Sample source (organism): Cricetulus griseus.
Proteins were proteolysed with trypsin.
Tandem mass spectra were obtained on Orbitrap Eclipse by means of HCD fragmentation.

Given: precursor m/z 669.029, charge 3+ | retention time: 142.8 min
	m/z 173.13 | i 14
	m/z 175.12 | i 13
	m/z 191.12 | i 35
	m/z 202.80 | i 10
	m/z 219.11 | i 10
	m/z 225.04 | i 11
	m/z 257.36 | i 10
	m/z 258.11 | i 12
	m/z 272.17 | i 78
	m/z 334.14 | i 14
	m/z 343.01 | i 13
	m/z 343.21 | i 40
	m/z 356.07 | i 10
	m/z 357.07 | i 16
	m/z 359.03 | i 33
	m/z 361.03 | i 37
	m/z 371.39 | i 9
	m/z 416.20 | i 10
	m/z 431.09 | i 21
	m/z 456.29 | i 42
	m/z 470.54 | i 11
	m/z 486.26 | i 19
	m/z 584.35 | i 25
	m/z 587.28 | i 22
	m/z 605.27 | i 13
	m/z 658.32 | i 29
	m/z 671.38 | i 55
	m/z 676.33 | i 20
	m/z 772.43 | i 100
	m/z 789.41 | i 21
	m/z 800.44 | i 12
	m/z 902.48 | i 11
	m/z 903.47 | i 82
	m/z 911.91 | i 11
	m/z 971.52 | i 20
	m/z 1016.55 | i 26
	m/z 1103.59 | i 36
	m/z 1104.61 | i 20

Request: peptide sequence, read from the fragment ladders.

The neutral mass is 2004.065 Da for the 3+ precursor at m/z 669.029.

y series, read from the C-terminus, starting from water plus a proton (19.018):
y1 175.12: +156.10 = R
y2 272.17: +97.05 = P
y3 343.21: +71.04 = A
y4 456.29: +113.08 = L/I
y5 584.35: +128.06 = Q
y6 671.38: +87.03 = S
y7 772.43: +101.05 = T
y8 903.47: +131.04 = M
y9 1016.55: +113.08 = L/I
y10 1103.59: +87.04 = S
From the last y ion up to MH+: 901.48 = an unresolved gap

b fragments, read from the N-terminus, starting with one proton (1.007):
b2 219.11: +218.10 = a gap, perhaps A + F
b3 334.14: +115.03 = D
b(n) 676.33: +342.19 = a gap, perhaps R + W
b(n) 789.41: +113.08 = L/I
b(n) 902.48: +113.07 = L/I

That gives [218.10]D[342.19]LLSLMTSQLAPR; these steps do not settle the rest. Read L as L or I.

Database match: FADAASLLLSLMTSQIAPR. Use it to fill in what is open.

- FA: calculated 218.106, observed 218.10
- AASL: calculated 342.190, observed 342.19
The whole peptide comes to 2004.071 Da, against 2004.065 measured.

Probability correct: 0.99
Annotation: 175.12 y1, 191.12 a2, 219.11 b2, 258.11 ADA internal, 272.17 y2, 334.14 b3, 343.21 y3, 456.29 y4, 584.35 y5, 658.32 b7-18, 671.38 y6, 676.33 b7, 772.43 y7, 789.41 b8, 902.48 b9, 903.47 y8, 971.52 b10-18, 1016.55 y9, 1103.59 y10